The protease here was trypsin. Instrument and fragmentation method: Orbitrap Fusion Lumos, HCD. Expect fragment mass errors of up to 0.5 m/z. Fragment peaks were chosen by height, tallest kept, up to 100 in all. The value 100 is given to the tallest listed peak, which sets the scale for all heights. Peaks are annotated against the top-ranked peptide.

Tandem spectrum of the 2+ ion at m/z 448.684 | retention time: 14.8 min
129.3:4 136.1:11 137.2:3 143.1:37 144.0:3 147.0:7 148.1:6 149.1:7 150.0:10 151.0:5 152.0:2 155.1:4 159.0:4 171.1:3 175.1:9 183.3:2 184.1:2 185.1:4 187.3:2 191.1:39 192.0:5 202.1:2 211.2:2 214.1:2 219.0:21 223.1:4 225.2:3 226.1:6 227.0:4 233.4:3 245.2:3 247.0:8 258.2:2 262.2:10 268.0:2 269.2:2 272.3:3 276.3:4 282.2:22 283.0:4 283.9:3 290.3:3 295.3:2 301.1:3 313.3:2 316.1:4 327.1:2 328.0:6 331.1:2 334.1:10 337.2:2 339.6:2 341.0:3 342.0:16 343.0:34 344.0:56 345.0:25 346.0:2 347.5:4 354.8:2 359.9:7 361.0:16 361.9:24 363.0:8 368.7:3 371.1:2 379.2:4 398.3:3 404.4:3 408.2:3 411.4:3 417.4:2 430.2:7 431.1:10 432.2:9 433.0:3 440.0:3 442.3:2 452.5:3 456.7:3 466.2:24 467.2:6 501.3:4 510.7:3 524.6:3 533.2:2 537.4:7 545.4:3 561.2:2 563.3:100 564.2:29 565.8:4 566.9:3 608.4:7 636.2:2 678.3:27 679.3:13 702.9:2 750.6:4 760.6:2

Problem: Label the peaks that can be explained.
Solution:
175.1,y1 +R
379.2,y3 +CT
466.2,y4 +S
563.3,y5 +P
282.2,y5^2
678.3,y6 +D
219.0,b2 +SM
334.1,b3 +D
431.1,b4 +P
316.1,b3-H2O
191.1,a2
467.2,y4 13C
564.2,y5 13C
679.3,y6 13C

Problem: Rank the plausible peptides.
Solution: SMDPSCTR
How sure: secure, 99%